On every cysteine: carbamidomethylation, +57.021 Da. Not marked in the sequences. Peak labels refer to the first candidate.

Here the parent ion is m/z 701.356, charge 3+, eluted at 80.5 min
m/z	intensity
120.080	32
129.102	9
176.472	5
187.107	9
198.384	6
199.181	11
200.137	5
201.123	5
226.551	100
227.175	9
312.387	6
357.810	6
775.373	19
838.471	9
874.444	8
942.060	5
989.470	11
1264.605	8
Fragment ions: {"775.373": "y(7)", "874.444": "y(8) +V", "989.470": "y(9) +D", "1264.605": "y(11) +FQ", "838.471": "b(8)", "129.102": "y(1)-18", "120.080": "immonium F"}
Best match: TPLTPSQIFQDVSADHAFK
Assignment confidence: 60%
Other contenders: none of these (confidence 40%)
Precursor neutral mass: 2101.046 Da

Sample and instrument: The material is from Fomitopsis pinicola. Digested with trypsin. Instrument of acquisition: Orbitrap Exploris 480.